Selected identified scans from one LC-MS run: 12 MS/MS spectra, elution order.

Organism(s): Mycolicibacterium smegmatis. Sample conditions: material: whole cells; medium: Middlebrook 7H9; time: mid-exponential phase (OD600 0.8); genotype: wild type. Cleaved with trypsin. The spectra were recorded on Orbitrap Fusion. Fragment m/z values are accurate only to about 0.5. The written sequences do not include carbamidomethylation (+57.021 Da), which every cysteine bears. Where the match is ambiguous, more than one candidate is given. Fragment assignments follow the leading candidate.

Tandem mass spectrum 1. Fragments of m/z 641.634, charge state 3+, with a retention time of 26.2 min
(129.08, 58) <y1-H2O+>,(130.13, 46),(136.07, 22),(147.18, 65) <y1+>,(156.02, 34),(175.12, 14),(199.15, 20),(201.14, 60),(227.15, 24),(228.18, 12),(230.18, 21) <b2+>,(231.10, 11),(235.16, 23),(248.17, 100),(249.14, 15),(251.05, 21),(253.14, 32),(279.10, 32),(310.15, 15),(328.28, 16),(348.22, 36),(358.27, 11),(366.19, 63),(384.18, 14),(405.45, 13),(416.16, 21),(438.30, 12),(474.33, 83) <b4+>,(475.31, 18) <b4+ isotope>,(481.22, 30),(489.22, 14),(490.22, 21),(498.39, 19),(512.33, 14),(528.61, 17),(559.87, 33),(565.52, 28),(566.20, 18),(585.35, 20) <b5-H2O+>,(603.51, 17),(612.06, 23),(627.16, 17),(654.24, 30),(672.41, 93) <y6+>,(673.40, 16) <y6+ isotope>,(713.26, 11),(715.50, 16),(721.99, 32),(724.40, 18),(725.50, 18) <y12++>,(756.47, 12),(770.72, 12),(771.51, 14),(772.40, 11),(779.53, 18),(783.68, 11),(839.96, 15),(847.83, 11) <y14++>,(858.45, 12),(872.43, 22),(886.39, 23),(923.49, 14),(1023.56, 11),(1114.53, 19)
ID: DNMLEFCDPEIVEALK, fairly high
Theoretical neutral mass: 1921.8802 Da
Matched intensity: 25%
Protein match: Soluble pyridine nucleotide transhydrogenase (sthA, A0QVZ1)
Species: Mycolicibacterium smegmatis

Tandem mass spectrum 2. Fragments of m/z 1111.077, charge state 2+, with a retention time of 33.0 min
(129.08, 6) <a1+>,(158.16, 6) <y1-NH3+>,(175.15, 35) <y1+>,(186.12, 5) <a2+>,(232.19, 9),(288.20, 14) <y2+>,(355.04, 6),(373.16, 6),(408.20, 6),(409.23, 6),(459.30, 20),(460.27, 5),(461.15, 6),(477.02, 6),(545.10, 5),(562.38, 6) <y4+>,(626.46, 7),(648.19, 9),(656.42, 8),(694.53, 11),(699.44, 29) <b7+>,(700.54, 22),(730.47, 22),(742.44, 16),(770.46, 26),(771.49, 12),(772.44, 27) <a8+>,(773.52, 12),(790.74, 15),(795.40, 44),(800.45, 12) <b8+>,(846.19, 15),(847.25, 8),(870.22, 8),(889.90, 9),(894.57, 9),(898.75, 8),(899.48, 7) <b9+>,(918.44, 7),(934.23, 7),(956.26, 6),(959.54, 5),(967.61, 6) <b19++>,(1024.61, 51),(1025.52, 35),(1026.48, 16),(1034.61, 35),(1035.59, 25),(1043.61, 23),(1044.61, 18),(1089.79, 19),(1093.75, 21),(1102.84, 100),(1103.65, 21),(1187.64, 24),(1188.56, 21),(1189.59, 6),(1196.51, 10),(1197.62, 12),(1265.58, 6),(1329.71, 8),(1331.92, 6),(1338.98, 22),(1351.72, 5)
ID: RGVLTGDTVTSYGPPASHHLR, fairly high
Theoretical neutral mass: 2220.1400 Da
Matched intensity: 15%

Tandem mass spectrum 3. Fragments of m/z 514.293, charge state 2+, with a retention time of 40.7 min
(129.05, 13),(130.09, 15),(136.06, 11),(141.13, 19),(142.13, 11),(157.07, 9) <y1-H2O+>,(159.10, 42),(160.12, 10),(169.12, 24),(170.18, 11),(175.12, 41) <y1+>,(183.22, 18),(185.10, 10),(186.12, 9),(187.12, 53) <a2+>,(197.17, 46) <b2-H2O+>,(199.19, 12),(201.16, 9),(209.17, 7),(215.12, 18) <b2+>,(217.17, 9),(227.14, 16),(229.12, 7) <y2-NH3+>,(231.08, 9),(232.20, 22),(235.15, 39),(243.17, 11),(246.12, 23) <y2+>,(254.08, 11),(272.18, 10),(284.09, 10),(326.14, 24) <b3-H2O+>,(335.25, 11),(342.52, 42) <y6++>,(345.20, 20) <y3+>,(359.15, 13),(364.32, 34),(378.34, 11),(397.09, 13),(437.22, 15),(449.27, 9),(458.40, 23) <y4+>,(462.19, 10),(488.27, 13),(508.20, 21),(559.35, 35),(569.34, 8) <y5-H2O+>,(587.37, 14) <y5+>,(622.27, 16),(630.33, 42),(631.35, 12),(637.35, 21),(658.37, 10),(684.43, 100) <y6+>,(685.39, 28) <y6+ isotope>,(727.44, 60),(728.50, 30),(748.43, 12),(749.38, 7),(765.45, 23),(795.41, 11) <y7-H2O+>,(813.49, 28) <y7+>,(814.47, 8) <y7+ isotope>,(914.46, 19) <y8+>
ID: LTEPELVAR, high
Theoretical neutral mass: 1026.5710 Da
Matched intensity: 40%
Protein match: Alanine and proline rich protein (MSMEG_0368, A0QPE3)
Species: Mycolicibacterium smegmatis

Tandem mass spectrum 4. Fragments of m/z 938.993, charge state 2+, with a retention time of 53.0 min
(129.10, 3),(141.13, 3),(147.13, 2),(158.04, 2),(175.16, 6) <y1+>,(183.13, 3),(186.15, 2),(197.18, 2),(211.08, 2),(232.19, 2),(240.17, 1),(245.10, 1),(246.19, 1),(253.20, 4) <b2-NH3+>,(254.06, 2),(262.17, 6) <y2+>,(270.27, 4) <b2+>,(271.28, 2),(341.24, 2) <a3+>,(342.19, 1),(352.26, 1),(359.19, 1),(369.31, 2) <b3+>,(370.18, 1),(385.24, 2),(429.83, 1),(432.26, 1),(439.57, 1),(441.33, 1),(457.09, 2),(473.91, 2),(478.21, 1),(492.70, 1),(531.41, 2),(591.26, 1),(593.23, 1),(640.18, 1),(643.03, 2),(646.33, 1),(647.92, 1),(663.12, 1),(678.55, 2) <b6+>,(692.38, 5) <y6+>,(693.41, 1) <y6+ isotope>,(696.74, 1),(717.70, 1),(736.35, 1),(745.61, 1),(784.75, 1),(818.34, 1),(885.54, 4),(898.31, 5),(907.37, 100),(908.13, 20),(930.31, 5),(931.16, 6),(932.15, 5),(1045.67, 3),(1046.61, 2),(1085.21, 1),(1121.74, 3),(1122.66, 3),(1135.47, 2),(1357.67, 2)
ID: LRVPLVSSAM[+15.9949]DTVTESR, fairly high
Theoretical neutral mass: 1875.9724 Da
Matched intensity: 13%
Protein match: Inosine-5'-monophosphate dehydrogenase (guaB, I7G4D6)
Species: Mycolicibacterium smegmatis

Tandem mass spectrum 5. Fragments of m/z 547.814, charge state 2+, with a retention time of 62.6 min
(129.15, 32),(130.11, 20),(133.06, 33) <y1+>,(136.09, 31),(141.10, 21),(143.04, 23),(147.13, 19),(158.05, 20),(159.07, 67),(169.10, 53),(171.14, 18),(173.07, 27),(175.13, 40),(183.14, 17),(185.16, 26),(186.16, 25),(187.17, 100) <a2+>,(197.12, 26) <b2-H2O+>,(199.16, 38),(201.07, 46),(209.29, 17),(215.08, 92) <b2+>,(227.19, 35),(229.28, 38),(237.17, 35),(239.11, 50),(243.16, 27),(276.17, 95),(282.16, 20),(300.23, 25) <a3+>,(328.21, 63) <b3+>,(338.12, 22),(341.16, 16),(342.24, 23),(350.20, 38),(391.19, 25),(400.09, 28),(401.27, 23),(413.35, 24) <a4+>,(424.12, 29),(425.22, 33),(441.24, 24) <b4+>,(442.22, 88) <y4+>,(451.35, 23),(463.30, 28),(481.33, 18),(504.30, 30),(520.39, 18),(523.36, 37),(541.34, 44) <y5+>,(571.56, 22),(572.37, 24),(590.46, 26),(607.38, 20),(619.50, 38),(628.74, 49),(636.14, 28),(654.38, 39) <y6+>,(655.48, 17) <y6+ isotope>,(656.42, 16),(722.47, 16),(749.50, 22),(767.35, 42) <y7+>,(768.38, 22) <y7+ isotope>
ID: VDILIVHTAN, high
Theoretical neutral mass: 1093.6132 Da
Matched intensity: 30%
Protein match: Universal stress protein family protein, putative (MSMEG_3308, A0QXH9)
Species: Mycolicibacterium smegmatis

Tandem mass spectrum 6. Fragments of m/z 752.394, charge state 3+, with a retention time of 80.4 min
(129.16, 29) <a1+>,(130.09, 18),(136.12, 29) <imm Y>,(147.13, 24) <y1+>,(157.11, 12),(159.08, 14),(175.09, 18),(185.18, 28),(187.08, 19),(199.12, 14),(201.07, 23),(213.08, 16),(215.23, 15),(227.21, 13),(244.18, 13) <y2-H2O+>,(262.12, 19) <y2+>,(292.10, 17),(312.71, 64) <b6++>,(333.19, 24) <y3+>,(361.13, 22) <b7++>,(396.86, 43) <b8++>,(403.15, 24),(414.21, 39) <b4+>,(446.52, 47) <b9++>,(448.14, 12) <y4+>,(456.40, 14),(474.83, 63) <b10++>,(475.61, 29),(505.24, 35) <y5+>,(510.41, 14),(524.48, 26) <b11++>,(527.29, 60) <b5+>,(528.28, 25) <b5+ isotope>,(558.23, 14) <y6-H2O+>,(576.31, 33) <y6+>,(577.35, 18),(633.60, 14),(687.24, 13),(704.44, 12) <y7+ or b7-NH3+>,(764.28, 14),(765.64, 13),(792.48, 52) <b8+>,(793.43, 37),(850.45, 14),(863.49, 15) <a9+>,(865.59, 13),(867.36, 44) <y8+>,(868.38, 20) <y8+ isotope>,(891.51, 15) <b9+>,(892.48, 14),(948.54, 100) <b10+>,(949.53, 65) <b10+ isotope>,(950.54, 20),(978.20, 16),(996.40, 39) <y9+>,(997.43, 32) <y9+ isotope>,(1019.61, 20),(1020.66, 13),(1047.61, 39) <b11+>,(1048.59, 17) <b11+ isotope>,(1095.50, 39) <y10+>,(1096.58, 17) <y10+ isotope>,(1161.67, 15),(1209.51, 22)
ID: RAADLPPAVGVLVEYQAGDADK, high
Theoretical neutral mass: 2254.1594 Da
Matched intensity: 68%
Protein match: Elongation factor Ts (tsf, A0QVB9)
Species: Mycolicibacterium smegmatis

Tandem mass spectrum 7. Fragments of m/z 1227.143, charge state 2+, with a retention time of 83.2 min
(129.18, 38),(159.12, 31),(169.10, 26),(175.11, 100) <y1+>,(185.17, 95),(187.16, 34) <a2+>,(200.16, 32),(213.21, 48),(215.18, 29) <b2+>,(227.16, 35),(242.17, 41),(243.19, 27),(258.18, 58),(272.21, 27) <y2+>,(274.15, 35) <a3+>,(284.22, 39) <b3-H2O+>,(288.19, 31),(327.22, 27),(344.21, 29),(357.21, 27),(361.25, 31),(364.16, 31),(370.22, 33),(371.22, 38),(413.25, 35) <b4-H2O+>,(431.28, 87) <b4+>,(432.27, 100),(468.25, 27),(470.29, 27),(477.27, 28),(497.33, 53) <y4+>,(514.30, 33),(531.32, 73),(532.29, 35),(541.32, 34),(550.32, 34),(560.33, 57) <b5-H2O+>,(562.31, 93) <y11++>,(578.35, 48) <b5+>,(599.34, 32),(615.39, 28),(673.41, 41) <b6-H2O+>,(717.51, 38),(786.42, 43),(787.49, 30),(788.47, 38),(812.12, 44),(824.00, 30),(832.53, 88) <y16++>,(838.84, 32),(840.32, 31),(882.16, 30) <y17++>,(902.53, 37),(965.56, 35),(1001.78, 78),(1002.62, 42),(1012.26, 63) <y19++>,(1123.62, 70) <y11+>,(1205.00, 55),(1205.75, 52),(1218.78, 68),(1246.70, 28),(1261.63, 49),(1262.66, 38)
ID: TLSEFIVPTINDAAEAAGRPQPR, fairly high
Theoretical neutral mass: 2452.2710 Da
Matched intensity: 33%

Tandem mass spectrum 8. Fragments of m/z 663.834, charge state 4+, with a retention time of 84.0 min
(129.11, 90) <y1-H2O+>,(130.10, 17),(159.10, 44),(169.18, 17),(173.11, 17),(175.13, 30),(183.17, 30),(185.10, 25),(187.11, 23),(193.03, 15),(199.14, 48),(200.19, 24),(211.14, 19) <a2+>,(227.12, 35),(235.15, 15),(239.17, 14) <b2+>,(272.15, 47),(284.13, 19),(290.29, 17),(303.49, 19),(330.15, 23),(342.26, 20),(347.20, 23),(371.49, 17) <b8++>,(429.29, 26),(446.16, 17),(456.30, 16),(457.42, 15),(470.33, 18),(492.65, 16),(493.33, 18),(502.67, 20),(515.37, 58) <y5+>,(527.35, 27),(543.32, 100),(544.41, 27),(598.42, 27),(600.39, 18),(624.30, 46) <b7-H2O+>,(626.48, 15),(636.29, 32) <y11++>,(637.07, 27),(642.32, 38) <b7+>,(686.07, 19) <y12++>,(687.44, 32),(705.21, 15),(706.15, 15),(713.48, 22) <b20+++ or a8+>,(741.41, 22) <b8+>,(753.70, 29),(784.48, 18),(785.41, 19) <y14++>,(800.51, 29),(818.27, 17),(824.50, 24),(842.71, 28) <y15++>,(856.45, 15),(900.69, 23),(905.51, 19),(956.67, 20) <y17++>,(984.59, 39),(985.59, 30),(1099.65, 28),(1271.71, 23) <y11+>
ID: HTGSGTTVLDDVVVHDDELFPLGTK, fairly high
Theoretical neutral mass: 2651.3079 Da
Matched intensity: 28%
Protein match: Acyl-CoA dehydrogenase (MSMEI_3175, I7FLM8)
Species: Mycolicibacterium smegmatis

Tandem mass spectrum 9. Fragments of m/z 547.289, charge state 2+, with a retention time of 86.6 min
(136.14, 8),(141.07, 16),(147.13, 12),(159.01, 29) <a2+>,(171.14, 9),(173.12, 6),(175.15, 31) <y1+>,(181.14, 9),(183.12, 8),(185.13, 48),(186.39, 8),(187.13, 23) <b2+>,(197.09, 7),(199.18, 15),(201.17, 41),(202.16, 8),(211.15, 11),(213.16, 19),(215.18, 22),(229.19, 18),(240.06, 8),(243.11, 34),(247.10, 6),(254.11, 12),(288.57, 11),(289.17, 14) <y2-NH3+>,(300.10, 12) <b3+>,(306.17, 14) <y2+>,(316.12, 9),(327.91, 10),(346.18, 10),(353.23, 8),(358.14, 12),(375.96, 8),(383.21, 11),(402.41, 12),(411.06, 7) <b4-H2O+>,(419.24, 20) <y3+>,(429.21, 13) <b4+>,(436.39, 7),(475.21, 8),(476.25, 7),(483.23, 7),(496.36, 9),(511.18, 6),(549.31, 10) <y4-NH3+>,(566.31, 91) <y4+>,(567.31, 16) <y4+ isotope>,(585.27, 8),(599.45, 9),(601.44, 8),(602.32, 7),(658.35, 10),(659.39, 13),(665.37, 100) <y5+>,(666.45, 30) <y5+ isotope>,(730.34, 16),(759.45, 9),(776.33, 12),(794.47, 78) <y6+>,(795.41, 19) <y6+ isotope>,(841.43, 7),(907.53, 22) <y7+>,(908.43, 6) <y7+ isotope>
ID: ADLEVFLMR, high
Theoretical neutral mass: 1092.5638 Da
Matched intensity: 49%
Protein match: NUDIX hydrolase (MSMEI_1017, I7FIX8)
Species: Mycolicibacterium smegmatis

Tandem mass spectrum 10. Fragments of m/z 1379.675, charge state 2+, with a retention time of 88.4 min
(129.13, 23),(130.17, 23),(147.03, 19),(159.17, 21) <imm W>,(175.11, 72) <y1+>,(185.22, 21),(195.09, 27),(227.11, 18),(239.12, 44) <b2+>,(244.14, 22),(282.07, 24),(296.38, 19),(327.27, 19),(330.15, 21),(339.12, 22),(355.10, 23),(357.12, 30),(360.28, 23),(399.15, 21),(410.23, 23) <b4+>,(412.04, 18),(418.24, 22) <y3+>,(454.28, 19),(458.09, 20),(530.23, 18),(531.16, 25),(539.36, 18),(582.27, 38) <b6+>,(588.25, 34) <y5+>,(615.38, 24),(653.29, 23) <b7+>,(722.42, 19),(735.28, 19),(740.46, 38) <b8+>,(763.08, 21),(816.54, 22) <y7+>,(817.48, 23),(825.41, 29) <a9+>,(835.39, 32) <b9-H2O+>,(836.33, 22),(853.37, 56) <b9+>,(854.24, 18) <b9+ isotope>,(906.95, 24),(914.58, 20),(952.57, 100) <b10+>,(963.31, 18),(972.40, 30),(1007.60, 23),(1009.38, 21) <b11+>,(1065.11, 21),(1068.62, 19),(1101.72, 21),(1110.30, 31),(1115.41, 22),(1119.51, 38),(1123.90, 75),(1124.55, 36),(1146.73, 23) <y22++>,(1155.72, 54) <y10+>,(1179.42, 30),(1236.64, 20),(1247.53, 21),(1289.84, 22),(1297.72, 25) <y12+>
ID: THGNGDASLVGPEPEAAPLEEVGLGWR, high
Theoretical neutral mass: 2757.3358 Da
Matched intensity: 39%
Protein match: Catalase-peroxidase 1 (katG1, A0R609)
Species: Mycolicibacterium smegmatis

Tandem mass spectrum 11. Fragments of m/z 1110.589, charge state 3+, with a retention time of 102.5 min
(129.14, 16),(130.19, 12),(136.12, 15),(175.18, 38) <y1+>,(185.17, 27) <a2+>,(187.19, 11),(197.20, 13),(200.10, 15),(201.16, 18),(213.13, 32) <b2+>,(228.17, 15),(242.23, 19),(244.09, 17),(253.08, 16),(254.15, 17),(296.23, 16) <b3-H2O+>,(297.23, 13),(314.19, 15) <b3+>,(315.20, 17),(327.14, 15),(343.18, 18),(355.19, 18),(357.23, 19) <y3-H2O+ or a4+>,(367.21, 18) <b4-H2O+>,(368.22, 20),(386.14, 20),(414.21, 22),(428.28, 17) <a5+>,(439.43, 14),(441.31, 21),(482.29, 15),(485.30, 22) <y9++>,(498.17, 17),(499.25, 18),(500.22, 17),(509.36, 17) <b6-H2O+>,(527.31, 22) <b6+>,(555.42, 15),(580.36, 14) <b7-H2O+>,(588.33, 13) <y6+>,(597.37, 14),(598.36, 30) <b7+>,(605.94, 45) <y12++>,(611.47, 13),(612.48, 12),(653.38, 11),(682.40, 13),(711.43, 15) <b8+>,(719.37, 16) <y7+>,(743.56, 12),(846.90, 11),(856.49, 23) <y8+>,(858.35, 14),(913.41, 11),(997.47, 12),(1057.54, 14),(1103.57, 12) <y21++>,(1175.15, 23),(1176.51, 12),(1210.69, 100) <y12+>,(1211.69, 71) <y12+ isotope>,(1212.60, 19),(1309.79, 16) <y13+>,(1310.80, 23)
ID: IVTAAAAIENGLTNPDEVLQVPGSIHMGGVTVR, fairly high
Theoretical neutral mass: 3328.7449 Da
Matched intensity: 48%
Protein match: Penicillin-binding protein PbpB (pbpB, A0R022)
Species: Mycolicibacterium smegmatis

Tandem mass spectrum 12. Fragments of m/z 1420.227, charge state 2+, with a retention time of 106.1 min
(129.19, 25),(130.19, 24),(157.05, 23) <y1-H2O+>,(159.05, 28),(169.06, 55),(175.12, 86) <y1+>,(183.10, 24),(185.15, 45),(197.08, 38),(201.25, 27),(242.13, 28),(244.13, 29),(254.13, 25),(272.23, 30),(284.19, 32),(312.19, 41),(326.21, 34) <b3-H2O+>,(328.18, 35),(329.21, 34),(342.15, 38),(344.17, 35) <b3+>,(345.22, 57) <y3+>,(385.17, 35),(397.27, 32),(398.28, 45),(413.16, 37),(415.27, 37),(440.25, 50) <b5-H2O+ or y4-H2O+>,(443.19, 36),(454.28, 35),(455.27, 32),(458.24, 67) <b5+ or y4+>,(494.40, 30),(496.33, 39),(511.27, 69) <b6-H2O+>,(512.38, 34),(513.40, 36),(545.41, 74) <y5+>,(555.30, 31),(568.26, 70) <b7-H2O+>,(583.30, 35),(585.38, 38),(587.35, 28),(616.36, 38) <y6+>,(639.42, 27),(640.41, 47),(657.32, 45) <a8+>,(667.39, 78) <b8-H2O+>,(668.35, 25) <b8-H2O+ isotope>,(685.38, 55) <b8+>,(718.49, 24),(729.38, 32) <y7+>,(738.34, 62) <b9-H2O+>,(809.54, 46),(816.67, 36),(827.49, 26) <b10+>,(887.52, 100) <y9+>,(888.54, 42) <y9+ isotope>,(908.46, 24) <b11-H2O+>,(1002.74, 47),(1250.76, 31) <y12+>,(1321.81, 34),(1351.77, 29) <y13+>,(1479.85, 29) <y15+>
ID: ELTGGAGVAAVYDGVGATTFDASLASLAVR, high
Theoretical neutral mass: 2838.4400 Da
Matched intensity: 46%